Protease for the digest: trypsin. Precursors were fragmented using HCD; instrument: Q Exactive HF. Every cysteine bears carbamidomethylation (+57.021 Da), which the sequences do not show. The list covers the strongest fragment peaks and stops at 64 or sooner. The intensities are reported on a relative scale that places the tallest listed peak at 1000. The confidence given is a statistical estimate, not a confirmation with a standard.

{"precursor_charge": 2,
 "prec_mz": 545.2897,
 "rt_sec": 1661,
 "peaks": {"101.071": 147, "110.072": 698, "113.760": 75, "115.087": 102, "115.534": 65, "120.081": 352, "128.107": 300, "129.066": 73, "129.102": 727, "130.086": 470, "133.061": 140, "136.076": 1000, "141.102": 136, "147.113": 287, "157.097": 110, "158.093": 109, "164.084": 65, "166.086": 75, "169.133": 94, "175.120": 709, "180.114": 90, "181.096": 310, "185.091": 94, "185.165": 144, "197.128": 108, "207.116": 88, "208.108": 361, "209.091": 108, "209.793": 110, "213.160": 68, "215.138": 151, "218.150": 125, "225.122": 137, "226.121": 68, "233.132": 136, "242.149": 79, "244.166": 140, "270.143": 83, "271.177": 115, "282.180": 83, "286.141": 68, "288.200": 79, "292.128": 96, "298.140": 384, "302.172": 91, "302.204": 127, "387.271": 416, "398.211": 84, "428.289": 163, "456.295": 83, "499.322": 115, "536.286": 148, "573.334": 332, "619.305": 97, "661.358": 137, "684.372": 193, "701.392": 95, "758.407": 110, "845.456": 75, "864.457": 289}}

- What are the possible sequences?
  QPYQADVLR, near certain

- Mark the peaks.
  m/z 101.071: a1
m/z 136.076: imm(Y)
m/z 158.093: y1-NH3
m/z 175.120: y1
m/z 208.108: b2-H2O
m/z 209.091: b2-NH3
m/z 226.121: b2
m/z 271.177: y2-NH3
m/z 286.141: ADV internal
m/z 288.200: y2
m/z 387.271: y3
m/z 536.286: precursor-H2O^2
m/z 573.334: y5
m/z 684.372: y6-NH3
m/z 701.392: y6
m/z 864.457: y7